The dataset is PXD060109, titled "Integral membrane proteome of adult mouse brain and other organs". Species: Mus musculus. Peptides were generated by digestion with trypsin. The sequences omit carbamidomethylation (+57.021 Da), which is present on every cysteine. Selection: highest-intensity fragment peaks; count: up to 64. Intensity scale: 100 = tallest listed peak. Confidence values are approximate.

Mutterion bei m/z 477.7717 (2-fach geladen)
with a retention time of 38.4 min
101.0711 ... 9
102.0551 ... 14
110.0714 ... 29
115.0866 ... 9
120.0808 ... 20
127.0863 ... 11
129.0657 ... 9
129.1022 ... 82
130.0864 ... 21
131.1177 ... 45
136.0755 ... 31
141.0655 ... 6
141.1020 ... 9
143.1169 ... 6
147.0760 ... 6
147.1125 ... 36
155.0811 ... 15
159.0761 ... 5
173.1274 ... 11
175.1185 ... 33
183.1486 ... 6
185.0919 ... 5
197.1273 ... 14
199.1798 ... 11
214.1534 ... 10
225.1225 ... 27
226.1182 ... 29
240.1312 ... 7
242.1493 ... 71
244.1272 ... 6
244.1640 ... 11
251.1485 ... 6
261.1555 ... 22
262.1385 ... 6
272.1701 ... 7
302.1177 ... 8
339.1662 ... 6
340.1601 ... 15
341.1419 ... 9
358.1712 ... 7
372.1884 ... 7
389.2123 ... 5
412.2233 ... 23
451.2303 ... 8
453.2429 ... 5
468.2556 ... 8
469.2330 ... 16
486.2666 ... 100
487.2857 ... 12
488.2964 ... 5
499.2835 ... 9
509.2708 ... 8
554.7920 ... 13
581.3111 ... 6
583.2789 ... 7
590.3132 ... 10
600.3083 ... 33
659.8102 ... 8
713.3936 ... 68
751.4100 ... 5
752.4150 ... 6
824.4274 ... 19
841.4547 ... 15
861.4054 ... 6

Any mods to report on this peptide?
No, there is none to report.

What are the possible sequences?
* IQINPQNK [0.99]

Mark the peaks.
ion	m/z
y1	147.1125
y2	261.1555
y3	389.2123
y4	486.2666
y5	600.3083
y6	713.3936
y7	841.4547
b2	242.1493
y1-18	129.1022
y1-17	130.0864
y2-17	244.1272
y3-17	372.1884
y4-18	468.2556
y5-17	583.2789
y7-17	824.4274
b2-17	225.1225
a2	214.1534
internal-PQ	226.1182
internal-NPQ	340.1601
internal-QINP	453.2429
Imm-Q	101.0711

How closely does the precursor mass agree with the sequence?
We calculate m/z 477.7720, so the error is -0.6 ppm.

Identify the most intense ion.
The ion y4 accounts for m/z 486.2666: the last 4 residues (PQNK), charge 1+.